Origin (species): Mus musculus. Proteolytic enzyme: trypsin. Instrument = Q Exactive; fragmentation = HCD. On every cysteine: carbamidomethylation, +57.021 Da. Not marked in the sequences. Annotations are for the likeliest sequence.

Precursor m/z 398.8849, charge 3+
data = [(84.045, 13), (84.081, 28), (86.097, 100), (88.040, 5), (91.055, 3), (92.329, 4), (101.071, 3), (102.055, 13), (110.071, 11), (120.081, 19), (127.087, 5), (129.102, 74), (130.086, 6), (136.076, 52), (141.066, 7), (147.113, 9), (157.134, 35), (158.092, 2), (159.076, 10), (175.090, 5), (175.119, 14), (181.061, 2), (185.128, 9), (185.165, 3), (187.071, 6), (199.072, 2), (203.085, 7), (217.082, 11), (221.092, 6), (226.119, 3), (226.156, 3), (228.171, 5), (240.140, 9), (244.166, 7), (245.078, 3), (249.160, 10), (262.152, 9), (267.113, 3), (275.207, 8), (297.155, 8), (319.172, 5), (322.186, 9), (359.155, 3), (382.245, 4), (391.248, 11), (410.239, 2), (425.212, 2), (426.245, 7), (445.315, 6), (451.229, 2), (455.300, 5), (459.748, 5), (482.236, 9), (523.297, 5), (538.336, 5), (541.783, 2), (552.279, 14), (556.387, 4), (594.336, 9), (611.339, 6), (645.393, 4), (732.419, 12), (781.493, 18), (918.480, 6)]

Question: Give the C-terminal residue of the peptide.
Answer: K, lysine.

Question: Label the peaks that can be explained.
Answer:
147.113 y1 +K
275.207 y2 +K
445.315 y4 +AV
645.393 y6 +AE
732.419 y7 +S
918.480 y9 +GE
459.748 y9 2+
129.102 y1-H2O
130.086 y1-NH3
451.229 y9-NH3 2+
249.160 a2
359.155 int(SAEA)
84.045 imm. E-H2O
84.081 imm. K-NH3
86.097 imm. L/I
102.055 imm. E
136.076 imm. Y

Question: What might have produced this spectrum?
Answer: IYGESAEAVKK
Conf.: 0.99